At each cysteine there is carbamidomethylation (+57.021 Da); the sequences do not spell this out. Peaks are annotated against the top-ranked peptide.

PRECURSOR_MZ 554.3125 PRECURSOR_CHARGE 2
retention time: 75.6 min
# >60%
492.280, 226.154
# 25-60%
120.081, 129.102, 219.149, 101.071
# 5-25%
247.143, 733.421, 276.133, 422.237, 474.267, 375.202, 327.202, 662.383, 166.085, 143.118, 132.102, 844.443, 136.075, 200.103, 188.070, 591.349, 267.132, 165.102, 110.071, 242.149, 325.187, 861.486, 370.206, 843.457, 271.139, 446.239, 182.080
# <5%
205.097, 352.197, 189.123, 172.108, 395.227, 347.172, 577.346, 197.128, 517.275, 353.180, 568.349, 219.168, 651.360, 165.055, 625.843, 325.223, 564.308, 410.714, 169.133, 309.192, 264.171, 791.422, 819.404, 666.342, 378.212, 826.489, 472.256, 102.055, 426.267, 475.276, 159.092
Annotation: 492.28 y4, 226.15 internal-PK, 120.08 imm. F, 219.15 a2, 101.07 imm. Q, 247.14 b2, 733.42 y7, 276.13 internal-FQ, 422.24 y8-H2O 2+, 474.27 y4-H2O, 375.20 b3, 327.20 internal-PKT, 662.38 y6, 166.09 y1, 200.10 internal-QA, 591.35 y5, 267.13 y2, 242.15 internal-AAV, 861.49 y8, 370.21 internal-QAAV, 271.14 internal-QAA, 446.24 b4, 172.11 internal-QA-CO, 395.23 y3, 347.17 internal-FQA, 197.13 internal-VP, 517.28 b5, 325.22 internal-VPK, 169.13 internal-VP-CO, 309.19 internal-PKT-H2O, 426.27 internal-VPKT
Potential peptides: {"VFQAAVPKTF": 0.99}
Modified residues: none
Monoisotopic mass: 1106.6124 Da
Cleavages seen: 8 of 9
Taxon: Homo sapiens

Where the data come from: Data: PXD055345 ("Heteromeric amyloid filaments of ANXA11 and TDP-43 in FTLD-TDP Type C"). This sample is of Homo sapiens origin. The sample: material: prefrontal cortex, sarkosyl-insoluble filament extract; clinical group: FTLD-TDP type C; extract: sarkosyl-insoluble, chymotrypsin digest; fraction: 5. Digested with chymotrypsin. Run on Q Exactive Plus, fragmented with HCD.